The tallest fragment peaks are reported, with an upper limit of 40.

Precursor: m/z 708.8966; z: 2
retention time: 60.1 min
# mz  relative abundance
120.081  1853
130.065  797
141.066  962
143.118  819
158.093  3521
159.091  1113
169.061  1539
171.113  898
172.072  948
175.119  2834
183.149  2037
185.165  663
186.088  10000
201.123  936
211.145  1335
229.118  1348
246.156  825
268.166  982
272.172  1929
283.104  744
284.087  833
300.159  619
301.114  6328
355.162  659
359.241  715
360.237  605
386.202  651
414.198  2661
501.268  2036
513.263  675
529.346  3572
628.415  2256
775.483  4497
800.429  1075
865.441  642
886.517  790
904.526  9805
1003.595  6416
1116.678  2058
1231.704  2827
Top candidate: NADLVEFVGLLAR
Probability: 0.99
Modifications: none
Chemical formula: C64H105N17O19
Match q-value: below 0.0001
Organism: Frankia alni
Precursor neutral mass: 1415.779 Da
Interpreted peaks:
120.08  immonium F
143.12  internal-GL-CO
158.09  a2
169.06  b2-NH3
171.11  internal-GL
175.12  y1
186.09  b2
201.12  internal-DL-CO
229.12  internal-DL
246.16  y2
283.10  b3-H2O
284.09  b3-NH3
301.11  b3
359.24  y3
386.20  a4
414.20  b4
513.26  b5
529.35  y5
628.42  y6
775.48  y7
886.52  y8-H2O
904.53  y8
1003.60  y9
1116.68  y10
1231.70  y11

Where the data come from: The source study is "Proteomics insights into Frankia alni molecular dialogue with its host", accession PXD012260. The origin of the sample is Frankia alni ACN14a. Experimental condition: strain: ACN14a. The digest was prepared with trypsin. Data were collected on Q Exactive.